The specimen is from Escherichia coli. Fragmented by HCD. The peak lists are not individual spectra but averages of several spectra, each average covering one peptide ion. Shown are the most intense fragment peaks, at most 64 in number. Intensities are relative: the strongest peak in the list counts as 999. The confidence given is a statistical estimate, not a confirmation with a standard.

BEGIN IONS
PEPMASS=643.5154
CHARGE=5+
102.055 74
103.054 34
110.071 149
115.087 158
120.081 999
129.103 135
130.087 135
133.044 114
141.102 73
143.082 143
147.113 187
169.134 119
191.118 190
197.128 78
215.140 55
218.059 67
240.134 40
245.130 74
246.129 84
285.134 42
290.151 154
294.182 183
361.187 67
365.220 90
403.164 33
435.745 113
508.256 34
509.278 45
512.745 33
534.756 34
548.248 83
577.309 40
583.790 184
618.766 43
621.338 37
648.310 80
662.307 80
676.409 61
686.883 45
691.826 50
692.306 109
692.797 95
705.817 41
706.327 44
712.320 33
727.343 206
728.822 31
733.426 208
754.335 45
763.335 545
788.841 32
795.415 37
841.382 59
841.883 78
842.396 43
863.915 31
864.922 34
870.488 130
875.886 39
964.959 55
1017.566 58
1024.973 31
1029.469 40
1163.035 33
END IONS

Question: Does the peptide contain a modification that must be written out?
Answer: Reportable modification: yes; a potassium ion in place of a proton on D15 and carbamidomethylation on C18.

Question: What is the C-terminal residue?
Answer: Lysine (K)

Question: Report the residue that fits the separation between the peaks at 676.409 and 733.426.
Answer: Spacing 57.017 -> glycine (G), residue mass 57.021.

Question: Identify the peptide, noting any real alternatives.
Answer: AAFAFPAPVANVESDVGC[+57.0215]LELFHGPTLAFK + a potassium ion in place of a proton (+37.956 Da) (site open) [high]

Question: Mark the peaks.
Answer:
- E immonium, 102.055
- H immonium, 110.071
- a(2), 115.087
- F immonium, 120.081
- y(1)-H2O, 129.103
- y(1)-NH3, 130.087
- C(cam) immonium, 133.044
- b(2), 143.082
- y(1), 147.113
- int PV-CO, 169.134
- int PV, 197.128
- int TL, 215.140
- int GC[+57.0215], 218.059
- int FP, 245.130
- int FH, 285.134
- b(3), 290.151
- y(2), 294.182
- b(4), 361.187
- y(3), 365.220
- int C[+57.0215]LE, 403.164
- y(8)++, 435.745
- b(5), 508.256
- y(9)++, 509.278
- y(11)-H2O++, 621.338
- y(6), 676.409
- y(12)++, 686.883
- y(7), 733.426
- y(14)++, 795.415
- y(8), 870.488
- y(17)++, 964.959
- y(9), 1017.566
- y(18)++, 1029.469
- y(21)-NH3++, 1163.035